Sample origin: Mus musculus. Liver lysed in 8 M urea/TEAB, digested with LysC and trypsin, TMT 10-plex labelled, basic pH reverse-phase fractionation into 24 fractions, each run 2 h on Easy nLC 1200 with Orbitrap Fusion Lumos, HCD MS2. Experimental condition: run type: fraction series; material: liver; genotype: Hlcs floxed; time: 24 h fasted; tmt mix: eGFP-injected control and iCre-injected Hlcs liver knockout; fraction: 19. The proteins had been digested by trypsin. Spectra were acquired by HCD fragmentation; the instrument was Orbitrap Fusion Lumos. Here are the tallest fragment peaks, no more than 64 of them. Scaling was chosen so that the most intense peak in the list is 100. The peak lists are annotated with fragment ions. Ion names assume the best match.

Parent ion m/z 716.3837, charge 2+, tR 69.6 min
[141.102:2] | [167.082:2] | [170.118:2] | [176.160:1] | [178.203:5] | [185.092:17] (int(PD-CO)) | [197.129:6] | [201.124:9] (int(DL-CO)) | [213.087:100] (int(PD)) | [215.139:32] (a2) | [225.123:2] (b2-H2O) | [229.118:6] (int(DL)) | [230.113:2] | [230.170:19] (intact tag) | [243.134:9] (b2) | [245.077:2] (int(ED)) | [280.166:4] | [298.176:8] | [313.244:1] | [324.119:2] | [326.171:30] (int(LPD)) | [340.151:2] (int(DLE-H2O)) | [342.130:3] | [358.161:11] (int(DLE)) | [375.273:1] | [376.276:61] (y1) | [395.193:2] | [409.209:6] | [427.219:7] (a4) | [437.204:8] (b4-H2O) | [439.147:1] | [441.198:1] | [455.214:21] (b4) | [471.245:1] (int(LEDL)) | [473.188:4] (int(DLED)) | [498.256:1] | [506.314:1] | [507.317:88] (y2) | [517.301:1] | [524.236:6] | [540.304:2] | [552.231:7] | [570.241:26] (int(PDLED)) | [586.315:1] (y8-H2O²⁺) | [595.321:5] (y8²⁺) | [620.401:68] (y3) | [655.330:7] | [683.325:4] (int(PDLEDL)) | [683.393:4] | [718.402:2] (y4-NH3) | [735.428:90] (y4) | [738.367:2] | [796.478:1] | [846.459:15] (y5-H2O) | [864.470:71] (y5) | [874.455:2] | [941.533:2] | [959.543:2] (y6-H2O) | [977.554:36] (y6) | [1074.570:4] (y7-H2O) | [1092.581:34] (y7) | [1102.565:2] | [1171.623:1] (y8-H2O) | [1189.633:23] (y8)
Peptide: ELPDLEDLMK[+229.1629]
Confidence in the match: near certain, 99%
Elemental formula: C60[13C]4H107N12[15N]O21S; Matched intensity: 90%; Protein: Glyoxalase domain-containing protein 4 (Glod4, Q9CPV4); Organism: Mus musculus